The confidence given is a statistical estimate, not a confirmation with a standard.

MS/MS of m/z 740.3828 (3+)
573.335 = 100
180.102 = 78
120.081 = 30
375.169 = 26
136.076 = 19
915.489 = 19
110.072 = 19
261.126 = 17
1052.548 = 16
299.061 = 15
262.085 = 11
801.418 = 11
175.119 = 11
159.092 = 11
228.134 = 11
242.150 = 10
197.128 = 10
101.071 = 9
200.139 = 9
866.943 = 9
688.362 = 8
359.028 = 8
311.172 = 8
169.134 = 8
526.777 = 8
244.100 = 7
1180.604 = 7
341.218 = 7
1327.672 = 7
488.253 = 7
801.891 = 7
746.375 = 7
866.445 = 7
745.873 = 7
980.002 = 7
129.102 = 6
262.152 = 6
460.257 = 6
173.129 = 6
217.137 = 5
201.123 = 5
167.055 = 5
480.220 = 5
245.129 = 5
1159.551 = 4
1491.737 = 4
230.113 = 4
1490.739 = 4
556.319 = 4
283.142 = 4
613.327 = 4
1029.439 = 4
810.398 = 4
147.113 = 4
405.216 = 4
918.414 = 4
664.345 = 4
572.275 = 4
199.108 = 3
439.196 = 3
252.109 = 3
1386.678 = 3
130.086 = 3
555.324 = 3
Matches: {"IM[+15.9949]NLLQYFQHNLDPTISR": "near certain"}
Modified residues: oxidation on M2 | Molecular formula: C99H155N27O29S | Precursor error: +2.7 ppm | Explained intensity: 69% | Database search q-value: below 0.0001
Peak identities:
175.119	y1
262.152	y2
573.335	y5
688.362	y6
915.489	y8
1052.548	y9
526.777	y9++
1180.604	y10
1327.672	y11
664.345	y11++
1490.739	y12
745.873	y12++
866.445	y14++
980.002	y16++
261.126	b2
375.169	b3
488.253	b4
555.324	y5-H2O
197.128	b2-CH4SO
311.172	b3-CH4SO
460.257	a4
173.129	int IS-CO
199.108	int PT
200.139	int NL-CO
201.123	int IS
228.134	int NL
242.150	int LQ
252.109	int HN
262.085	int M[+15.9949]N
341.218	int NLL
405.216	int LQY
439.196	int QYF
480.220	int HNLD
101.071	imm(Q)
110.072	imm(H)
120.081	imm(F)
136.076	imm(Y)
746.375	y12++ 13C
866.943	y14++ 13C
1491.737	y12 13C

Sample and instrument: The origin of the sample is Drosophila melanogaster. Enzyme: trypsin. Fragmentation: HCD; instrument: Q Exactive.